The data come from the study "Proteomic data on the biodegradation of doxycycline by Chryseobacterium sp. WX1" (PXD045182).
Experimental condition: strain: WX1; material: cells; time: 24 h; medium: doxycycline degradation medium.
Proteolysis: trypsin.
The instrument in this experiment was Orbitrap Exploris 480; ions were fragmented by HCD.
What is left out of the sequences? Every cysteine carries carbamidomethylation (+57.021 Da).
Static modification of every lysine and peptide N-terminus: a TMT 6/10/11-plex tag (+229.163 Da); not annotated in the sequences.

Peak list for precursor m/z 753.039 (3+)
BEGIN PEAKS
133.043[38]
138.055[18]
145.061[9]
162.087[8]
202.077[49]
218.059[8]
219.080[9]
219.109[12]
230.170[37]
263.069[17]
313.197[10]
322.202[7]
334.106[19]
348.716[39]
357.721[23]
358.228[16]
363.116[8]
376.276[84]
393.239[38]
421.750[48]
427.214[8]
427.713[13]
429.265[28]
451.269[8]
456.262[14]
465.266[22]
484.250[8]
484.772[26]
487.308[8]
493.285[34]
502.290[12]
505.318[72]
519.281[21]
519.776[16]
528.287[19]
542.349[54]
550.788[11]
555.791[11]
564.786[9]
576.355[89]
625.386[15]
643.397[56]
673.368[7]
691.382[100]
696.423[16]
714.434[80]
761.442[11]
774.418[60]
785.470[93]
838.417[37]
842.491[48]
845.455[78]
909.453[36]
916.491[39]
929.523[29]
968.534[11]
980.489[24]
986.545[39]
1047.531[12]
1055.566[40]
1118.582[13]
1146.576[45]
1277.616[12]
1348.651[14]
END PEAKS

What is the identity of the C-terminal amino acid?
Lysine (K)

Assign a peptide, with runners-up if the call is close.
QAITAAGSGCMAAM(ox)DAEK
ID confidence: confident

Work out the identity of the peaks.
y4+ 691.382, b6+ 785.470, y3+ 576.355, y1+ 376.276, b5+ 714.434, y6-CH4SO+ 845.455, y2+ 505.318, y5-CH4SO+ 774.418, b4+ 643.397, b3+ 542.349, b7+ 842.491, b10+ 1146.576, b9+ 986.545, y7-CH4SO+ 916.491, Imm-C(cam) 133.043, tag ion 230.170, y5+ 838.417, y6+ 909.453, b8+ 929.523, b2+ 429.265, y7+ 980.489, int(AM(ox)D) 334.106, int(M(ox)D) 263.069, b1+ 358.228, b5-H2O+ 696.423, b4-H2O+ 625.386, b12+ 1348.651, a10+ 1118.582, y8-CH4SO+ 1047.531, b11+ 1277.616, b9-H2O+ 968.534, int(GS) 145.061, int(AM(ox)) 219.080, int(GC) 218.059, y2-H2O+ 487.308, int(CMA) 363.116, y4-H2O+ 673.368

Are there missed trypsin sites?
The peptide contains none.

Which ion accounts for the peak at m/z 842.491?
What appears at m/z 842.491 is b7+, namely the first 7 residues (QAITAAG), charge 1+.

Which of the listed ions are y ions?
y1, y2, y3, y4, y5, y6 and y7.